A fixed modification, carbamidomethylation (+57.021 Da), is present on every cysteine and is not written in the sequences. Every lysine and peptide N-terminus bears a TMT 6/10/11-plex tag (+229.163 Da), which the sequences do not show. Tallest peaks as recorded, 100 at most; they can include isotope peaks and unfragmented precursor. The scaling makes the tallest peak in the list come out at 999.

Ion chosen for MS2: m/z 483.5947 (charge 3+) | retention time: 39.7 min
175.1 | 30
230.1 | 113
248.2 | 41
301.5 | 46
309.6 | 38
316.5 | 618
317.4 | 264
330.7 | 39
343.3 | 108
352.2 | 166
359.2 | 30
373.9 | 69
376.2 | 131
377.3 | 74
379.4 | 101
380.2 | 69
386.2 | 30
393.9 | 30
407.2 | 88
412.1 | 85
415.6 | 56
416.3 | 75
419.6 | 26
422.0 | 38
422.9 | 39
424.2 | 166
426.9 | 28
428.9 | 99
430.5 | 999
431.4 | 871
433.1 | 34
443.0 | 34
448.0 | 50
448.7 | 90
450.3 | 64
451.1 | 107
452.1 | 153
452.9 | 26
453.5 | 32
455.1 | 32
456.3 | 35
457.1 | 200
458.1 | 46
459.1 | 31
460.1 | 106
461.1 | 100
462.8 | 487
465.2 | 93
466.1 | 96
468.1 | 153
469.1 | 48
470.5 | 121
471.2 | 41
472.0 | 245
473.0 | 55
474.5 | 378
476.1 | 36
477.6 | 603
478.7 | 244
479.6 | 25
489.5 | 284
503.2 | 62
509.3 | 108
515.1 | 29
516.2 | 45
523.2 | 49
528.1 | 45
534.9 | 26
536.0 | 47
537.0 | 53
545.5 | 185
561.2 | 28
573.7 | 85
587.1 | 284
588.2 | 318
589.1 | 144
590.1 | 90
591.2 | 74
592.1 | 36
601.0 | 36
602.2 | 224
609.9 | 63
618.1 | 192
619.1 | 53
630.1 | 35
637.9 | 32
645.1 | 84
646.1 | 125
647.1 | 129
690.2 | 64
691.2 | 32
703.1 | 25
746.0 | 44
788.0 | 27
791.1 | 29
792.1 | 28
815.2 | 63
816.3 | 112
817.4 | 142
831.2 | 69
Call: TTAVTQWEQR (90%)
Formula: C60[13C]4H102N17[15N]O20
Precursor error: +0.0 ppm
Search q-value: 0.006
Protein: Mediator of RNA polymerase II transcription subunit 16 (Med16, Q6PGF3)
Measured neutral mass: 1447.762 Da
Fragment annotation:
ion	m/z
y1	175.1
b5-H2O++	343.3
b5++	352.2
y6++	424.2
precursor-H2O+++	477.6
y8++ or b7++	509.3
b8++	573.7

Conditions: The sample was prepared from Mus musculus. Digestion: trypsin. Fragmentation: CID. MS2 resolution: low (0.5 m/z tolerance).